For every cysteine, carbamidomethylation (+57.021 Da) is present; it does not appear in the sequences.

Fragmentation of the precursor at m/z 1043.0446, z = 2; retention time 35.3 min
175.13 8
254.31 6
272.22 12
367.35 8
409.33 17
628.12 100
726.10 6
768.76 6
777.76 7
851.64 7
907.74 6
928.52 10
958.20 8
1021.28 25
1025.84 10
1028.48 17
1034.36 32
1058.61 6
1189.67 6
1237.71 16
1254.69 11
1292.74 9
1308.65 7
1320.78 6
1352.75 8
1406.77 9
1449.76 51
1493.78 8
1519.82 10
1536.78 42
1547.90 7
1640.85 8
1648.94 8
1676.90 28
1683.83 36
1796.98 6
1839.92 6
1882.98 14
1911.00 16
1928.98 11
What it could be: {"GITIFSPDGRLYQVEYAR": 0.99}
Formula: C95H145N25O28
Mass error: +2.7 ppm
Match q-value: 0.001
Order not fixed by the main ion series: G1-I2, I4-F5, S6-D8, G9-L11, Q13-V14
Peak annotations: {"y1": 175.13, "b3-H2O": 254.31, "b3": 272.22, "b4-H2O": 367.35, "y3": 409.33, "y10++": 628.12, "y13++": 777.76, "y15++": 907.74, "y7": 928.52, "y16++": 958.20, "prec-H2O++": 1034.36, "y10-NH3": 1237.71, "y10": 1254.69, "a12": 1292.74, "b12": 1320.78, "y11-NH3": 1352.75, "y12-NH3": 1449.76, "a14": 1519.82, "y13-NH3": 1536.78, "b14": 1547.90, "a15": 1648.94, "b15": 1676.90, "y14-NH3": 1683.83, "y15-NH3": 1796.98, "b16": 1839.92, "a17": 1882.98, "b17": 1911.00}

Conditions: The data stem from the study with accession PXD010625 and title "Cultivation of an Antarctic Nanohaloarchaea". Experimental condition: run type: fraction series; organism: Candidatus Nanohaloarchaeum antarcticus with Halorubrum lacusprofundi (enrichment co-culture); material: cells (whole cell protein extract); extract: SDS-PAGE gel slice, in-gel trypsin digest; fraction: gel slice below 52 kDa. Peptides were produced with trypsin as the protease. MS used: Orbitrap Fusion Lumos. Fragment masses are of low resolution, good to about 0.5 m/z.